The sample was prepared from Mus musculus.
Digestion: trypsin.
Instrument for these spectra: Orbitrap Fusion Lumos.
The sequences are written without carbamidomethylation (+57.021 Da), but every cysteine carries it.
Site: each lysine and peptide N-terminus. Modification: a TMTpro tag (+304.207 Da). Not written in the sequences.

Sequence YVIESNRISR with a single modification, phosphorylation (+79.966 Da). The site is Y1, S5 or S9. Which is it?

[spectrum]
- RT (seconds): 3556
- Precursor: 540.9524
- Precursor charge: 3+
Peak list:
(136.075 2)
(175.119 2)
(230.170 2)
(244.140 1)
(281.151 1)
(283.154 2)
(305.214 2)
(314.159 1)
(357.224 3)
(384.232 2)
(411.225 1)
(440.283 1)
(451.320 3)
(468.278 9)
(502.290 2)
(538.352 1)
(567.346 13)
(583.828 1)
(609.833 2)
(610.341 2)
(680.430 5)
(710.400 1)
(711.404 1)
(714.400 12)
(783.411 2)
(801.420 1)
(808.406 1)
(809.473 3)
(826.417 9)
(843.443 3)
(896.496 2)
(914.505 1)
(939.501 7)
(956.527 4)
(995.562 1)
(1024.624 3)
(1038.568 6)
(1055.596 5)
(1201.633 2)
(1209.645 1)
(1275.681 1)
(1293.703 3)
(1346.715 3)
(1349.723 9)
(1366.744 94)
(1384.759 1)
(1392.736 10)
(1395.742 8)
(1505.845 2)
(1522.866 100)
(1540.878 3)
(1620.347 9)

Compatible with b7^2+ at 583.828 and b5 at 896.496: S9. Not compatible: S5. Localization to S9 is in line with b1 at 468.278, b2 at 567.346 and b3 at 680.430; localization to Y1 is not. Localized to S9: YVIESNRIS[Phospho]R.

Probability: 99%
Marked peaks: 567.35 -> b2, 714.40 -> y6-H3PO4, 468.28 -> b1, 1055.60 -> y9-H3PO4, 680.43 -> b3, 956.53 -> y8-H3PO4, 843.44 -> y7-H3PO4, 809.47 -> b4, 357.22 -> y3-H3PO4, 305.21 -> intact tag, 175.12 -> y1, 136.08 -> imm. Y, 896.50 -> b5, 244.14 -> y2-H3PO4, 440.28 -> a1, 583.83 -> b7^2+